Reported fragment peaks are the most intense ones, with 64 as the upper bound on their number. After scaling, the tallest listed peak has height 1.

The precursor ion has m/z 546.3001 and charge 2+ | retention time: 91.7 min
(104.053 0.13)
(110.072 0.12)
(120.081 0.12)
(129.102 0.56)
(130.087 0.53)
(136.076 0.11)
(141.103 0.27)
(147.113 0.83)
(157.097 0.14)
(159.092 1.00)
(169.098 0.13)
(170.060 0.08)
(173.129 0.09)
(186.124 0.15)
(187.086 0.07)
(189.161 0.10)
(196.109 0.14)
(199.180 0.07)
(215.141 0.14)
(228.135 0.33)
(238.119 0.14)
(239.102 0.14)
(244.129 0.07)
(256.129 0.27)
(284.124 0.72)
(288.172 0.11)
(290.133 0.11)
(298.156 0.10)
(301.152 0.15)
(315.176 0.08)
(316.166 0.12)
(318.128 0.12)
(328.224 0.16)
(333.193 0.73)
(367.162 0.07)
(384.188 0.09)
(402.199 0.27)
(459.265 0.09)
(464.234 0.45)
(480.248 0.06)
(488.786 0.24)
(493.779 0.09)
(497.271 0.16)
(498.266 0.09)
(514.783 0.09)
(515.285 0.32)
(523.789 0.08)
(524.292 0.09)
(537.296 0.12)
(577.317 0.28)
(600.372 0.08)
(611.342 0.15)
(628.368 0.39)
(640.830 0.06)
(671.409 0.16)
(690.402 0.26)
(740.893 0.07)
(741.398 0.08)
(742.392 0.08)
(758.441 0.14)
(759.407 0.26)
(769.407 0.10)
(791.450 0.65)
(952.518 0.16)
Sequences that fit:
#1 DK(cam)TIIMWK (confidence 70%)
#2 something else (confidence 30%)
Neutral mass: 1090.586 Da
Labelled peaks:
(104.053 0.13) = imm(M)
(110.072 0.12) = ?
(120.081 0.12) = ?
(129.102 0.56) = y1-18
(130.087 0.53) = y1-17
(136.076 0.11) = ?
(141.103 0.27) = ?
(147.113 0.83) = y1
(157.097 0.14) = ?
(159.092 1.00) = imm(W)
(169.098 0.13) = ?
(170.060 0.08) = ?
(173.129 0.09) = ?
(186.124 0.15) = ?
(187.086 0.07) = ?
(189.161 0.10) = ?
(196.109 0.14) = ?
(199.180 0.07) = ?
(215.141 0.14) = internal TI
(228.135 0.33) = ?
(238.119 0.14) = ?
(239.102 0.14) = ?
(244.129 0.07) = ?
(256.129 0.27) = ?
(284.124 0.72) = b2-17
(288.172 0.11) = ?
(290.133 0.11) = internal MW-28
(298.156 0.10) = ?
(301.152 0.15) = b2
(315.176 0.08) = ?
(316.166 0.12) = y2-17
(318.128 0.12) = internal MW
(328.224 0.16) = internal TII
(333.193 0.73) = y2
(367.162 0.07) = ?
(384.188 0.09) = b3-18
(402.199 0.27) = b3
(459.265 0.09) = internal TIIM
(464.234 0.45) = y3
(480.248 0.06) = ?
(488.786 0.24) = y7^2
(493.779 0.09) = ?
(497.271 0.16) = b4-18
(498.266 0.09) = ?
(514.783 0.09) = ?
(515.285 0.32) = b4
(523.789 0.08) = ?
(524.292 0.09) = ?
(537.296 0.12) = p-18^2
(577.317 0.28) = y4
(600.372 0.08) = a5
(611.342 0.15) = b5-17
(628.368 0.39) = b5
(640.830 0.06) = ?
(671.409 0.16) = ?
(690.402 0.26) = y5
(740.893 0.07) = ?
(741.398 0.08) = b6-18
(742.392 0.08) = ?
(758.441 0.14) = ?
(759.407 0.26) = b6
(769.407 0.10) = ?
(791.450 0.65) = y6
(952.518 0.16) = ?

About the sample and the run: Experimental condition: organism: Gallus gallus; fraction: high-pH fraction 7. Digestion: trypsin. Instrument = Q Exactive; fragmentation = HCD.